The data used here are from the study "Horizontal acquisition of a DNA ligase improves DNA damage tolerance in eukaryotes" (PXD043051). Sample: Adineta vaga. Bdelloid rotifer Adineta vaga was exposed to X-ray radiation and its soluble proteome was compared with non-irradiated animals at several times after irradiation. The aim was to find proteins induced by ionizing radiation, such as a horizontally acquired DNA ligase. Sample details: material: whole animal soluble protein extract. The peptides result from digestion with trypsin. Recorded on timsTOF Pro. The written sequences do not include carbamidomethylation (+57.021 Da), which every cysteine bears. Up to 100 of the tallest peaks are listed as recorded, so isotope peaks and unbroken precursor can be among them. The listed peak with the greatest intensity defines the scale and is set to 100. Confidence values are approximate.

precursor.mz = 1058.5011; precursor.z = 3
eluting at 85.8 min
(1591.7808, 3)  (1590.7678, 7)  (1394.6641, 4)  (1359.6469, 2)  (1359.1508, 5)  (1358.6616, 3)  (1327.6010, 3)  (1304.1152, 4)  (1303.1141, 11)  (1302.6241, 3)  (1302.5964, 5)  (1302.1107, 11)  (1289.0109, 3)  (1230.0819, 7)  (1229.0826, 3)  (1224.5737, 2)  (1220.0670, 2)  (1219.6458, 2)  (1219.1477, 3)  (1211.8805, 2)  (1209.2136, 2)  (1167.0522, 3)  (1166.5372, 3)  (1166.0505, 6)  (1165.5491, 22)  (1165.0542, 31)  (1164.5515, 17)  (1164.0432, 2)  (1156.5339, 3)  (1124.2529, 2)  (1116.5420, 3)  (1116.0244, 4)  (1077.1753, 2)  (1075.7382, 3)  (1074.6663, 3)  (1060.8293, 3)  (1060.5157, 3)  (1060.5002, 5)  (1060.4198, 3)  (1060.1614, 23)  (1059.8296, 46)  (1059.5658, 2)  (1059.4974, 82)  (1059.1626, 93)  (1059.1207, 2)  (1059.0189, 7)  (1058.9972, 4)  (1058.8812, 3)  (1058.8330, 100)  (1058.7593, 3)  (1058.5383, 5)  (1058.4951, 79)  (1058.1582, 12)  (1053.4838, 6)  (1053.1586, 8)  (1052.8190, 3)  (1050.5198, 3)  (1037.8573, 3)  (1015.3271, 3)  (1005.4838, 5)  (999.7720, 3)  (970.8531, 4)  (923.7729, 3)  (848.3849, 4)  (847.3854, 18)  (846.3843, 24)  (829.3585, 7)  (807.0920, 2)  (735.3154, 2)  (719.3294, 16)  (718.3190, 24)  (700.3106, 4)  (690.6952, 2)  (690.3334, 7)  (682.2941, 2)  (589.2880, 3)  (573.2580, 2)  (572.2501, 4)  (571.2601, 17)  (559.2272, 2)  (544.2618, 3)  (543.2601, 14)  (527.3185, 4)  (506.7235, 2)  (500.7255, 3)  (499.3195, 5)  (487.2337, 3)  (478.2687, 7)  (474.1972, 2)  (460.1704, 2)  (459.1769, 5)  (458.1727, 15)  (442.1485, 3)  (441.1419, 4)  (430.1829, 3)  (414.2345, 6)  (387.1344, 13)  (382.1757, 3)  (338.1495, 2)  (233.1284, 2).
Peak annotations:
  478.2687 y4
  1224.5737 y10
  1394.6641 y12 +GI
  1116.0244 y20(2+)
  1164.5515 y21(2+) +P
  1302.1107 y23(2+) +FQ
  1358.6616 y24(2+) +L
  387.1344 b3 +CPE
  458.1727 b4 +A
  571.2601 b5 +L
  718.3190 b6 +F
  846.3843 b7 +Q
  1220.0670 y22-NH3(2+)
  700.3106 b6-H2O
  829.3585 b7-NH3
  543.2601 a5
  690.3334 a6
  1052.8190 precursor-NH3(3+)
  1058.4951 precursor(3+)
  459.1769 b4 M+1
  544.2618 a5 M+1
  847.3854 b7 M+1
  848.3849 b7 M+2
  1053.1586 precursor-NH3(3+) M+1
  1053.4838 precursor-NH3(3+) M+2
  1058.8330 precursor(3+) M+1
  1165.0542 y21(2+) M+1
  1165.5491 y21(2+) M+2
  1166.0505 y21(2+) M+3
Peptide call: CPEALFQPSFLGMETAGIHETTYN(deam)SIMK, more likely than not, 75%; something unlisted, less likely, 25%